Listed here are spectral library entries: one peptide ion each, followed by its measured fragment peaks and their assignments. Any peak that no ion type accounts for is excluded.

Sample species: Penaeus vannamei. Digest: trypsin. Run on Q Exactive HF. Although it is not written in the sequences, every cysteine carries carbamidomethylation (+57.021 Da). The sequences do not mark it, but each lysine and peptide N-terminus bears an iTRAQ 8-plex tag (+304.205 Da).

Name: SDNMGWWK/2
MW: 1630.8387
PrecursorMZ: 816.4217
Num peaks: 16
159.091 54 imm(W)
392.241 19 b1
451.314 100 y1
507.269 64 b2
621.311 25 b3
637.399 30 y2
724.354 12 a4
752.352 24 b4
807.916 13 prec-NH3++
809.371 38 b5
880.502 12 y4
967.459 26 a6
995.449 35 b6
1125.563 10 y6
1153.528 11 a7
1181.532 14 b7
Estimated probability: 99%

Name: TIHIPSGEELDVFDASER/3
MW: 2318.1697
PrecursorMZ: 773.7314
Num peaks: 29
110.071 83 imm(H)
157.097 11 internal PS-CO
175.119 24 y1
185.092 11 internal PS
328.703 100 b3++
371.155 13 internal PSGE
385.245 10 b4++
406.257 22 b1
462.229 42 y4
491.345 8 a2
500.195 11 internal PSGEE
501.330 17 b2-H2O
519.341 71 b2
577.256 11 y5
628.414 18 a3
634.843 10 b9++
656.400 86 b3
724.324 25 y6
741.489 10 a4
748.897 11 b11++
769.484 31 b4
775.850 12 y14++
823.395 24 y7
938.419 29 y8
1051.504 17 y9
1180.549 11 y10
1366.615 11 y12
1453.631 13 y13
1550.700 34 y14
Estimated probability: 99%

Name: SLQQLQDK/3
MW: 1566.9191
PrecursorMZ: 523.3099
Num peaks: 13
101.071 47 imm(Q)
338.696 10 y3-H2O++
392.241 50 b1
451.315 100 y1
477.333 11 a2
487.314 15 b2-H2O
505.328 48 b2
566.343 46 y2
633.384 54 b3
676.391 14 y3-H2O
677.377 27 y3-NH3
694.404 25 y3
761.443 52 b4
Estimated probability: 99%

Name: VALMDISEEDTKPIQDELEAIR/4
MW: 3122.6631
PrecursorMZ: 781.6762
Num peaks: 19
102.055 18 imm(E)
104.053 22 imm(M)
175.119 27 y1
330.165 17 internal ISE
359.236 20 y3
404.278 59 b1
475.316 63 b2
588.403 67 b3
592.319 12 y10++
601.372 10 y5
719.443 21 b4
730.414 19 y6
834.467 100 b5
845.438 17 y7
858.996 19 y12++
916.516 13 y13++
947.549 20 b6
973.497 25 y8
1183.631 77 y10
Estimated probability: 99%